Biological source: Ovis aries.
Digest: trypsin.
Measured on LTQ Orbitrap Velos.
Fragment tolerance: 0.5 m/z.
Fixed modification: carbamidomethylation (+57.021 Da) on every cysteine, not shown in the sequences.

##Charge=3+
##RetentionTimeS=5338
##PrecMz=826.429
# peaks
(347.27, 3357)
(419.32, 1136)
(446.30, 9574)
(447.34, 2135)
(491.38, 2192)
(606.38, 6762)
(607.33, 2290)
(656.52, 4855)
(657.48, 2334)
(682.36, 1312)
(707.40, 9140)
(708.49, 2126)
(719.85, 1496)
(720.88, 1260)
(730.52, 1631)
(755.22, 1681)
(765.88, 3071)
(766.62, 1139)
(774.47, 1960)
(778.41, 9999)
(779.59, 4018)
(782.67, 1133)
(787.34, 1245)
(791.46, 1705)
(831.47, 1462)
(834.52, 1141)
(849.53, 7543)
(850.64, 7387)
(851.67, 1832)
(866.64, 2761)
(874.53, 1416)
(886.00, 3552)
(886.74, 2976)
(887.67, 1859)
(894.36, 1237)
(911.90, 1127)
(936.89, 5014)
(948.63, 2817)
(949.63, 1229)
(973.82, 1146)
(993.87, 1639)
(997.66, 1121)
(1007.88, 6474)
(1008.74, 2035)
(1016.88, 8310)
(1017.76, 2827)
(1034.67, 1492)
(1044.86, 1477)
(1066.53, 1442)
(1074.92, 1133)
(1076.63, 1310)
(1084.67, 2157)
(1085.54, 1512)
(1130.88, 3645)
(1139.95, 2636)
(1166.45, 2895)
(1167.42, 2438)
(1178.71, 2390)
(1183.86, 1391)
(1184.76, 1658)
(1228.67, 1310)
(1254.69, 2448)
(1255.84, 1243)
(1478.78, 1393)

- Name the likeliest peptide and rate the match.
  AQFVPLPGSVSVEFAVAATDCIAK (confidence 99%)

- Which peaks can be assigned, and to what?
  347.27,b3
446.30,b4
447.34,b4 M+1
491.38,y4
606.38,y5
607.33,y5 M+1
656.52,b13++ or b6
707.40,y6
708.49,y6 M+1
765.88,b15++
778.41,y7
779.59,y7 M+1
831.47,y8-H2O
834.52,y16++
849.53,y8
886.00,b18++
911.90,y18++
936.89,b19++
948.63,y9
949.63,y9 M+1
1016.88,y20++
1130.88,b22++
1139.95,y22++
1166.45,b23++

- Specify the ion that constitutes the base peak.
  The peak at m/z 778.41 is y7: the last 7 residues (ATDCIAK), charge 1+.